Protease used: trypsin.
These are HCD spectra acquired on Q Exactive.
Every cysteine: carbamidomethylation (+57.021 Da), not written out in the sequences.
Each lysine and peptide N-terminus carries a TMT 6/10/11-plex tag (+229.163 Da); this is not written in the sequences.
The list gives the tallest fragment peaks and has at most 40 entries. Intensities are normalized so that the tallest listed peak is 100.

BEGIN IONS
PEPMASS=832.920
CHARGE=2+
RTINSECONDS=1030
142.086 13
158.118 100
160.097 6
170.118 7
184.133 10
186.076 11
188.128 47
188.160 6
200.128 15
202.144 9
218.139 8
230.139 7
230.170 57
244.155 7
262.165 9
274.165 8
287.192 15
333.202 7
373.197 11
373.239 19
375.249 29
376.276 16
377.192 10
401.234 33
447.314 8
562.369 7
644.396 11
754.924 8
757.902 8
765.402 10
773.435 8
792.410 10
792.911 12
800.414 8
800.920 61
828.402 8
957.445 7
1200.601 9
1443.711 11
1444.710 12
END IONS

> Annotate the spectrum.
800.920 -> prec-CH4SO 2+ | 230.170 -> tag ion | 401.234 -> b2 | 373.239 -> a2 | 376.276 -> y1 | 287.192 -> b1 | 644.396 -> y4-CH4SO | 1200.601 -> y9-CH4SO | 800.414 -> a6 | 447.314 -> y2 | 828.402 -> b6 | 773.435 -> y5-CH4SO | 957.445 -> b7

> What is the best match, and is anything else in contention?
{"GNPSNEEM[Oxidation]NAK": "99%"}

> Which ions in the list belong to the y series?
y1 and y2.